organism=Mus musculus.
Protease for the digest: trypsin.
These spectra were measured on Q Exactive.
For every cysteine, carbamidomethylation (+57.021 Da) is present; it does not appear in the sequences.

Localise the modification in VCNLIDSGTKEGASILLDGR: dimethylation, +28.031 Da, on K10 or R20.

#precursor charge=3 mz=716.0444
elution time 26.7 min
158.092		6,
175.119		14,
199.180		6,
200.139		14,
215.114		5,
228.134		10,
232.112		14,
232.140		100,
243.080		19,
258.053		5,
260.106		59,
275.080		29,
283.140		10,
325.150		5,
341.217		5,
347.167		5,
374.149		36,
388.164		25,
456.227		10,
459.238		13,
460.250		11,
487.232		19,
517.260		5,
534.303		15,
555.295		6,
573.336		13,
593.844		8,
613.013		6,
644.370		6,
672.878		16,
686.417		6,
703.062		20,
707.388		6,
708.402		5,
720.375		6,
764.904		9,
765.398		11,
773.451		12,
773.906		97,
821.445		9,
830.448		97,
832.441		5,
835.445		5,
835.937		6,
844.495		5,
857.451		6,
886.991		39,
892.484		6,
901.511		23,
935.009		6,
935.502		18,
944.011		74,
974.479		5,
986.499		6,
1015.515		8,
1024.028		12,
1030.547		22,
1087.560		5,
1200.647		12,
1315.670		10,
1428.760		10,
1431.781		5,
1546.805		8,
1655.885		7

The assignment to K10 agrees with y2 at 232.140, y9 at 901.511 and y10 at 1030.547, while the assignment to R20 does not. Site = K10; peptide = VCNLIDSGTK[+28.0313]EGASILLDGR.

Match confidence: 90%
Interpreted peaks:
158.092 y1-NH3
175.119 y1
200.139 internal-NL-CO
215.114 y2-NH3
228.134 internal-NL
232.112 a2
232.140 y2
260.106 b2
275.080 internal-CN
341.217 internal-NLI
347.167 y3
374.149 b3
388.164 internal-CNL
459.238 a4
460.250 y4
487.232 b4
573.336 y5
593.844 y11 2+
644.370 y12 2+
672.878 y13 2+
686.417 y6
707.388 y14-H2O 2+
764.904 y15-H2O 2+
765.398 y15-NH3 2+
773.451 y7
773.906 y15 2+
821.445 y16-H2O 2+
830.448 y16 2+
844.495 y8
886.991 y17 2+
901.511 y9
935.009 y18-H2O 2+
935.502 y18-NH3 2+
944.011 y18 2+
986.499 b19 2+
1015.515 y19-NH3 2+
1024.028 y19 2+
1030.547 y10
1431.781 y14
1546.805 y15